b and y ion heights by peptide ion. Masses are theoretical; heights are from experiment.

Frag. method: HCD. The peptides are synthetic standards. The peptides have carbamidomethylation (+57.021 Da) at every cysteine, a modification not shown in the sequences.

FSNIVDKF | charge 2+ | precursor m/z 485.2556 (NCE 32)
-----
(166.09 1000) y1
(235.11 470) b2
(294.18 680) y2
(349.15 330) b3
(409.21 640) y3
(462.23 70) b4
(508.28 760) y4
(621.36 350) y5
(735.40 400) y6
(804.43 160) b7
(822.44 690) y7
-----

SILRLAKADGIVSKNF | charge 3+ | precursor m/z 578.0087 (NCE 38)
-----
(166.09 640) y1
(201.12 600) b2
(235.66 60) b4 2+
(280.13 500) y2
(292.20 20) b5 2+
(314.21 60) b3
(391.77 40) b7 2+
(408.22 300) y3
(427.28 810) b8 2+
(470.31 580) b4
(484.80 490) b9 2+
(495.26 370) y4
(513.31 180) b10 2+
(569.85 130) b11 2+
(583.39 440) b5
(594.32 280) y5
(619.39 110) b12 2+
(654.43 1000) b6
(662.90 80) b13 2+
(707.41 30) y6
(726.95 110) b14 2+
(764.43 60) y7
(766.45 30) y14 2+
(782.52 590) b7
(783.97 20) b15 2+
(853.56 140) b8
(879.46 40) y8
(950.49 10) y9
(968.59 230) b9
(1025.61 150) b10
(1138.69 100) b11
(1237.76 90) b12
(1324.79 30) b13
-----

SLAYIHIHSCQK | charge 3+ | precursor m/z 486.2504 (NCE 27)
-----
(147.11 20) y1
(201.12 160) b2
(272.16 30) b3
(455.22 120) y7 2+
(511.76 100) y8 2+
(522.23 40) y4
(593.30 200) y9 2+
(628.81 1000) y10 2+
(659.29 80) y5
(685.37 30) b6
(772.38 60) y6
(909.44 50) y7
-----